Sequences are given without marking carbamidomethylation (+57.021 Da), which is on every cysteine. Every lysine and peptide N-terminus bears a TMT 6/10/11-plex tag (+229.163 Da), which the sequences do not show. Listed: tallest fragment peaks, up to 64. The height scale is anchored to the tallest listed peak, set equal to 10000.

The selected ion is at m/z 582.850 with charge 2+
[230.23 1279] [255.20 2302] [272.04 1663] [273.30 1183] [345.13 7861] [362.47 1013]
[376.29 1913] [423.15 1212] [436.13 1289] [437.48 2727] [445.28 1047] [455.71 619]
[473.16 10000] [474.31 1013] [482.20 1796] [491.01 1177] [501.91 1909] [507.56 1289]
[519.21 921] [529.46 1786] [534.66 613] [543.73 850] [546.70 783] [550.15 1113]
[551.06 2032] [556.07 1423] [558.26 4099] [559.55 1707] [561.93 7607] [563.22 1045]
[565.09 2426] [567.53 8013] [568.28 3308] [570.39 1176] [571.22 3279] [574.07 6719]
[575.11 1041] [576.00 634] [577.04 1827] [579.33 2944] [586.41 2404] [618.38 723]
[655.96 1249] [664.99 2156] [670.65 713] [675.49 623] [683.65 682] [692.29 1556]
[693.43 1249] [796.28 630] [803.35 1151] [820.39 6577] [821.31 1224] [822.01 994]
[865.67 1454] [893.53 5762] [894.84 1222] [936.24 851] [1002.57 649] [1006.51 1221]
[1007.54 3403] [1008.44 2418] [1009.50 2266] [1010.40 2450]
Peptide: DQLPPLPR
Confidence: 98%
Modifications: only the fixed ones
Molecular formula: C50[13C]4H90N13[15N]O14
Explained intensity: 39%
Backbone bonds with an ion: 5 of 7
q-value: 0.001
Source protein: GAS2-like protein 1 (Gas2l1, Q8JZP9)
Taxon: Mus musculus
Observed mass: 1163.685 Da
Order taken from the database: P5-L6, P7-R8
Marked peaks: 272.04 = y2, 482.20 = y4, 579.33 = y5, 692.29 = y6, 820.39 = y7, 345.13 = b1, 473.16 = b2, 586.41 = b3, 893.53 = b6, 675.49 = y6-NH3, 445.28 = a2, 558.26 = a3, 574.07 = p-H2O²⁺, 474.31 = b2 13C, 821.31 = y7 13C

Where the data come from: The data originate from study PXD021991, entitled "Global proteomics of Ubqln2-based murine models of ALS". Species in the dataset: Homo sapiens and Mus musculus. Experimental condition: material: hippocampus; tmt channels: Ubqln2 knockout and wild type littermates mixed; method: TMT10-plex SPS-MS3, Orbitrap Fusion; fraction: 2. Digestion protease: trypsin. Dissociation method: CID. The fragment scans are low resolution (about ±0.5 m/z).